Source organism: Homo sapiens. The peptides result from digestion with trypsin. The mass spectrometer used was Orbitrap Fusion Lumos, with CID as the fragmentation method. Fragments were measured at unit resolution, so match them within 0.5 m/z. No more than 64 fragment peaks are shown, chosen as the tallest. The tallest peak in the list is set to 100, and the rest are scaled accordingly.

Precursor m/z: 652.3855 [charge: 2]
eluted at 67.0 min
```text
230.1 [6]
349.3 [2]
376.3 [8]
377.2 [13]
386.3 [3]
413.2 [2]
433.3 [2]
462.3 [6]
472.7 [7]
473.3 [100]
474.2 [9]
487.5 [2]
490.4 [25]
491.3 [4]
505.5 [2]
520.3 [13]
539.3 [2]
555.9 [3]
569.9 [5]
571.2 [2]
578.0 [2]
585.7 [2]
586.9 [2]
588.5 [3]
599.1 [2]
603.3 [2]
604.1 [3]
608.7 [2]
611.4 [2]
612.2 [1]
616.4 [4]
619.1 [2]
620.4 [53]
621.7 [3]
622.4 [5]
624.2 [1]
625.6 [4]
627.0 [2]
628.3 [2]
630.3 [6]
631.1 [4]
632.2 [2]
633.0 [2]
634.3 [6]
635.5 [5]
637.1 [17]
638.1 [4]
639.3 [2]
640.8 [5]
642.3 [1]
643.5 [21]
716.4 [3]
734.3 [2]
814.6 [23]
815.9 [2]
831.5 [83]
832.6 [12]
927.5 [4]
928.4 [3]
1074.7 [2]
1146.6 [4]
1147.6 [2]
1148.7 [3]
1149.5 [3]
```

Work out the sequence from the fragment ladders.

The neutral mass is 1302.756 Da for the 2+ precursor at m/z 652.3855.

y series read C-terminus first; origin at water plus a proton (19.018):
y1 376.3: +357.3 = K(+229.16)
y2 473.3: +97.0 = P
y3 588.5: +115.2 = D
y5 814.6: +226.1 = a gap that could be E + P, or L/I + L/I
y6 927.5: +112.9 = L/I
Intact peptide (MH+) less the final y ion: 376.3 = F with the terminal +229.16

b-ion series, N-terminus onward, starting at 1.007 (a proton):
b1 377.2: +376.2 = F with the terminal +229.16
b2 490.4: +113.2 = L/I
b4 716.4: +226.0 = a gap that could be E + P, or L/I + L/I
b5 831.5: +115.1 = D
From the last b ion to the whole peptide (MH+, less water): 454.3 = a gap that could be K(+229.16) + P

From these steps alone: (tmt)-FL<gap 226.0>DPK(tmt). Read L as L or I.

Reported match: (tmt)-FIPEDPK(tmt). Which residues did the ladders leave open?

226.0: PE, 226.095 by calculation
Its calculated mass is 1302.759 Da, and the precursor gives 1302.756.

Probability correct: 98%
Ion assignments:
ion	m/z
a1	349.3
y1	376.3
b1	377.2
a2	462.3
y2	473.3
y2 iso1	474.2
b2	490.4
b2 iso1	491.3
y3	588.5
p-H2O++	643.5
b4	716.4
y5	814.6
b5	831.5
b5 iso1	832.6
y6	927.5